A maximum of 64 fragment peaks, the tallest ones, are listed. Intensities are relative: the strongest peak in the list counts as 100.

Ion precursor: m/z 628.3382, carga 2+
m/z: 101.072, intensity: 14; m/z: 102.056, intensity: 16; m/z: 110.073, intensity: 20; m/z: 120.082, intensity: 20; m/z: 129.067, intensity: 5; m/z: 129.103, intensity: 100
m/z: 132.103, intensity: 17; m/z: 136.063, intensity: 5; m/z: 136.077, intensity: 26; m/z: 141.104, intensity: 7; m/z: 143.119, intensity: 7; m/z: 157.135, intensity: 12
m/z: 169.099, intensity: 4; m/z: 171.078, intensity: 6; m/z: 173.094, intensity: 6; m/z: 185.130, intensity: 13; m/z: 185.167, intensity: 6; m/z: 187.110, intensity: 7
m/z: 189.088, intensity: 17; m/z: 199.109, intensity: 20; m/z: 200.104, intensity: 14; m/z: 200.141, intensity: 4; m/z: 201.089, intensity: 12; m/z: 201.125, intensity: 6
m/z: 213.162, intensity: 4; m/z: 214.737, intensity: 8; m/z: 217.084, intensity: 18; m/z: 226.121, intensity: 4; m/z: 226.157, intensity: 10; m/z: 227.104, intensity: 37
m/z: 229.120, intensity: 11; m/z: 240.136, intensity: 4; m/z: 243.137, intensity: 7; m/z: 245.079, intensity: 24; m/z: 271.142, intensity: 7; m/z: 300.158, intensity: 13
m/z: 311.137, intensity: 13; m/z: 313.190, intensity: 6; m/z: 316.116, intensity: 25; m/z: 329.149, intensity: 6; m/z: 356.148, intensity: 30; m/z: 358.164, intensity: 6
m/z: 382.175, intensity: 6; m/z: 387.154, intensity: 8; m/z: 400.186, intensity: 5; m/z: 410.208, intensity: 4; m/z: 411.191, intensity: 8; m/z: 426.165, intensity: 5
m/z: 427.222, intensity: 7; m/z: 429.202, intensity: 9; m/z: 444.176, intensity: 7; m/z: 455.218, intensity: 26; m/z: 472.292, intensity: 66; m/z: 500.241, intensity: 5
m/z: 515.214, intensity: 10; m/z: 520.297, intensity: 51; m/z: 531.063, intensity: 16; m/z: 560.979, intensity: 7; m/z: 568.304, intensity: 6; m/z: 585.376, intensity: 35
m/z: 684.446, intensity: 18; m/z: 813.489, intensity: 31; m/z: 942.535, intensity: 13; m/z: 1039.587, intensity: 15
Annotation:
* 132.103 = y1
* 472.292 = y4
* 585.376 = y5
* 684.446 = y6
* 813.489 = y7
* 942.535 = y8
* 1039.587 = y9
* 520.297 = y9++
* 217.084 = b2
* 189.088 = a2
* 356.148 = internal-EPE
* 358.164 = internal-EEV
* 455.218 = internal-PEEV
* 568.304 = internal-PEEVI
* 102.056 = imm E
Proposed sequence: SEPEEVIPSRL
Assignment confidence: 0.99
Alternatives: none found
PTMs: none
Formula: C54H90N14O20
Error: +12.9 ppm
Backbone bonds with an ion: 7 of 10
Protein: Tyrosine--tRNA ligase, cytoplasmic (YARS1, P54577)
Location: 358-368
Residues whose order the peaks leave open: S1-E2, P8-R10

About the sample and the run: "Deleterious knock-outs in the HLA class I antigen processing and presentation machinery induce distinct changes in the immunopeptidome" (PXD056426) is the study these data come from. In terms of species, the sample is from Homo sapiens. Sample conditions: strain: HAP1; material: cultured cells; extract: HLA class I immunopeptides (W6/32 immunoprecipitation). No digest: the peptides were measured without adding a protease. Instrument used: Q Exactive HF. Fragmentation used: HCD.